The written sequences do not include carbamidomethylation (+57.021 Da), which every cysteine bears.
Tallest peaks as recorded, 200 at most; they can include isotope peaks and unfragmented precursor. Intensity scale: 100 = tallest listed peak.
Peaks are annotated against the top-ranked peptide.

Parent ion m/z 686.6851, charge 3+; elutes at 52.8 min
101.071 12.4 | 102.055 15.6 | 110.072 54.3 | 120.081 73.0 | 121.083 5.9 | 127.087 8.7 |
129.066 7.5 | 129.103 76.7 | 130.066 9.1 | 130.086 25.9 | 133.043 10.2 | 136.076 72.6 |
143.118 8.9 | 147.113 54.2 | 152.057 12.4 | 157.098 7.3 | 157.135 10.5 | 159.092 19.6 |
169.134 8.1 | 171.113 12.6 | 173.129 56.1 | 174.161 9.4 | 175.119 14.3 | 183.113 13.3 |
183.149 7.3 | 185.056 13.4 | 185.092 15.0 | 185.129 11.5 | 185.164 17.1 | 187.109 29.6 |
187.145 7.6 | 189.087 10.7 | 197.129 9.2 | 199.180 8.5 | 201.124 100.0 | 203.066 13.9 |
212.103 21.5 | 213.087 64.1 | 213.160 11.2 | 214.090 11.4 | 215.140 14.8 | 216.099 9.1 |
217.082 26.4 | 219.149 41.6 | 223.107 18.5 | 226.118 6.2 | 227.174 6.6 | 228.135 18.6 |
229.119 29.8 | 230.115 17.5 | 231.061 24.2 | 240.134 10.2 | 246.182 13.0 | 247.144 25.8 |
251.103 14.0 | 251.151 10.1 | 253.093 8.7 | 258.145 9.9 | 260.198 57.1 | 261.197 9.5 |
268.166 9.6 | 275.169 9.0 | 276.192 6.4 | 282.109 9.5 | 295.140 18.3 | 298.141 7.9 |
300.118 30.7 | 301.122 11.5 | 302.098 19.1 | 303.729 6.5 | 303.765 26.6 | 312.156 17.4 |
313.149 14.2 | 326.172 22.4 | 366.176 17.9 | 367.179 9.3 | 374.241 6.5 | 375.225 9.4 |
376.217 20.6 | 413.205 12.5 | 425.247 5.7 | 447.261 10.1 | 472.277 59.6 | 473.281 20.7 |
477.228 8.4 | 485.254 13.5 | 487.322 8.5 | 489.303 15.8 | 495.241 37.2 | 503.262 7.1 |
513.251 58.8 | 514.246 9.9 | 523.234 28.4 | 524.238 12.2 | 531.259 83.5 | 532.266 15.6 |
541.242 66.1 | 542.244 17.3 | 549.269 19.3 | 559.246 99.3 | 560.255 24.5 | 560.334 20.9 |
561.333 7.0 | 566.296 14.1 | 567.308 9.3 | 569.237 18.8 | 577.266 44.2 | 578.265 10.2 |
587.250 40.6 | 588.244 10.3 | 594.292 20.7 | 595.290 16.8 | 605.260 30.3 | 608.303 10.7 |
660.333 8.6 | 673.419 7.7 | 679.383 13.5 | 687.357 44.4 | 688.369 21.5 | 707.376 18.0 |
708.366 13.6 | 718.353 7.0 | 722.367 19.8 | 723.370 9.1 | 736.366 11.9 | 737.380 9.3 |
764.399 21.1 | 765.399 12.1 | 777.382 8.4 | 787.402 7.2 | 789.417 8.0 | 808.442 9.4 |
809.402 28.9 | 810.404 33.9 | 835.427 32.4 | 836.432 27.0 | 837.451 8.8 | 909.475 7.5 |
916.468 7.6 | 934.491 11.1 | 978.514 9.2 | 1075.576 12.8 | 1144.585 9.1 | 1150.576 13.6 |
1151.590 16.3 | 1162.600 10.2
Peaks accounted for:
y1+: 147.113
y2+: 260.198
y3+: 375.225
y4+: 472.277
y6+: 722.367
y7+: 809.402
b2+: 229.119
b5+: 594.292
b6+: 707.376
b7+: 764.399
b8+: 835.427
b9+: 934.491
b11+: 1150.576
y1-H2O+: 129.103
y1-NH3+: 130.086
a2+: 201.124
a5+: 566.296
a6+: 679.383
internal-GAV: 228.135
internal-SPD-H2O: 282.109
internal-SPD: 300.118
internal-PDL: 326.172
internal-LDH: 366.176
internal-SPDL: 413.205
immonium E: 102.055
immonium H: 110.072
immonium Y: 136.076
internal-SPD isotope: 301.122
internal-LDH isotope: 367.179
y4+ isotope: 473.281
y6+ isotope: 723.370
b7+ isotope: 765.399
b8+ isotope: 836.432
Proposed sequence: VELDHLGAVTDVSYSPDLK
Confidence: 0.99
PTMs: none | Formula: C91H144N22O32 | Mass error: +0.9 ppm | Explained intensity: 32% | Bonds covered: 13 of 18 | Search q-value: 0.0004 | Precursor neutral mass: 2057.033 Da

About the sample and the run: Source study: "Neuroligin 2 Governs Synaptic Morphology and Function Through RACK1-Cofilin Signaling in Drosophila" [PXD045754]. In terms of species, the sample is from Drosophila melanogaster. The sample: extract: affinity pull-down. Proteolytic enzyme: trypsin. Measured on Q Exactive (HCD).